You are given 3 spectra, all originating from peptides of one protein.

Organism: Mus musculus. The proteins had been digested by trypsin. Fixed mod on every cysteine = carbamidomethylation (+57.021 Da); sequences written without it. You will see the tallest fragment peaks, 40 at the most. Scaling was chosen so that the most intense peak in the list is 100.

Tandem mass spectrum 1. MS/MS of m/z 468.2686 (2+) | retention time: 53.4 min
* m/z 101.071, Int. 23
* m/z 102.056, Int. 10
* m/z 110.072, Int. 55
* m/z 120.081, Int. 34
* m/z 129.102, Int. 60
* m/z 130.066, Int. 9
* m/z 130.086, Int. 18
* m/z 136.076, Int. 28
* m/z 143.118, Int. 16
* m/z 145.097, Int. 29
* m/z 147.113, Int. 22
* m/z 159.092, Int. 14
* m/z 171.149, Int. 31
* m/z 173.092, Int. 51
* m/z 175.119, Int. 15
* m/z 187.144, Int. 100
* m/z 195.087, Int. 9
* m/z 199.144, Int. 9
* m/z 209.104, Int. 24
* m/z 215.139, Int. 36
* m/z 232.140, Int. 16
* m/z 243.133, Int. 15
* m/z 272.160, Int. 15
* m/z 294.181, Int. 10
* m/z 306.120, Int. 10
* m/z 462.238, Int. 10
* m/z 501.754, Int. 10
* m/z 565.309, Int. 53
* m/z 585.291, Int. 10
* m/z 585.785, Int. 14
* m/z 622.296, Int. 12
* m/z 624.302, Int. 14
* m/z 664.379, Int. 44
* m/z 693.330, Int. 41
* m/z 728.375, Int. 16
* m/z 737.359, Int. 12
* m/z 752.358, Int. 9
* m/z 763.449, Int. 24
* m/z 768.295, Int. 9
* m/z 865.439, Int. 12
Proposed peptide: TAVVGAVYR
Chance of being right: 0.99
Assignments: Y immonium (136.076); a2 (145.097); b2 (173.092); y1 (175.119); b3 (272.160); y5 (565.309); y6 (664.379); y7 (763.449)

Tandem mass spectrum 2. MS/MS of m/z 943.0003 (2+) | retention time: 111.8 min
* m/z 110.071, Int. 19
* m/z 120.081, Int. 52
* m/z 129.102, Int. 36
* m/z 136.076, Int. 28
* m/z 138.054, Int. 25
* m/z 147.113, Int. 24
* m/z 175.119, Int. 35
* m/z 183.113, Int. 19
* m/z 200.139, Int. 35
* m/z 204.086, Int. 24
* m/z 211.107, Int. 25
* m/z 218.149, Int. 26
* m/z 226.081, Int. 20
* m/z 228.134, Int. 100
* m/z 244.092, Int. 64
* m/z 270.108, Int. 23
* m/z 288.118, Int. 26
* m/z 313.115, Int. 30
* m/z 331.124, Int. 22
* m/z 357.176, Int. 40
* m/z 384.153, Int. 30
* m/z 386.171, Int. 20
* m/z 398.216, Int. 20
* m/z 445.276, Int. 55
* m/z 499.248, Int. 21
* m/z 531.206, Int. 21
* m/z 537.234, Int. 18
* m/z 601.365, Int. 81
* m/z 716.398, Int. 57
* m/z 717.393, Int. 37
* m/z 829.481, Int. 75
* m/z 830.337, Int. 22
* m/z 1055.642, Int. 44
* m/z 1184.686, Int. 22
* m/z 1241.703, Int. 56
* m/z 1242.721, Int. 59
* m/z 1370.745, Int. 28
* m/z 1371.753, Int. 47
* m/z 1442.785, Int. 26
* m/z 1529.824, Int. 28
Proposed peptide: INESAEGEIIIDGVNIAK
Chance of being right: 0.99
Assignments: y1-H2O (129.102); y1 (147.113); a2 (200.139); b2-NH3 (211.107); y2 (218.149); NE-H2O internal (226.081); b2 (228.134); NE internal (244.092); ESA-H2O internal (270.108); ESA internal (288.118); NES-H2O internal (313.115); NES internal (331.124); b3 (357.176); y4 (445.276); y6 (601.365); y7 (716.398); y8 (829.481); y10 (1055.642); y11 (1184.686); y12 (1241.703); y13 (1370.745)

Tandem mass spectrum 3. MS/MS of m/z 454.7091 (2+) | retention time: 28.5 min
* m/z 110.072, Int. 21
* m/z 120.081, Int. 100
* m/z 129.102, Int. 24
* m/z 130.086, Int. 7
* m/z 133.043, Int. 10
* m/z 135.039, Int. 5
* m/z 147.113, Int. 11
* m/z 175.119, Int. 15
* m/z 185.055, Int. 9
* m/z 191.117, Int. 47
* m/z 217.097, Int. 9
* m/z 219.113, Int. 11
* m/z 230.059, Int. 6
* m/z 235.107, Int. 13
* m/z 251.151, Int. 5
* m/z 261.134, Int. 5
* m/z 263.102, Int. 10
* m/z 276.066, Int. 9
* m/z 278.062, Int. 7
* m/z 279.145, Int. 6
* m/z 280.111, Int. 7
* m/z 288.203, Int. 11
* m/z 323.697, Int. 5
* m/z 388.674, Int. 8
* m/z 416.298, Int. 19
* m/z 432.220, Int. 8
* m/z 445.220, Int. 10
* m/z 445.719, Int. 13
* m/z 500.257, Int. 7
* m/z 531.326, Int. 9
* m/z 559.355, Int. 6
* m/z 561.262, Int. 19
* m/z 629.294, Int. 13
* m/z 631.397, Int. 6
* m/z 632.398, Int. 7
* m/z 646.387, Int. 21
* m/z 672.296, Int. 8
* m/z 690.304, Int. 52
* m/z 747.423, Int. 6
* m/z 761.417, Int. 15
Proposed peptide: AFEEQER
Chance of being right: 0.95
Assignments: F immonium (120.081); y1 (175.119); a2 (191.117); b2 (219.113); y3 (432.220); y4 (561.262); y5-H2O (672.296); y5 (690.304)

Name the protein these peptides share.
Multidrug resistance-associated protein 1 (Abcc1, O35379).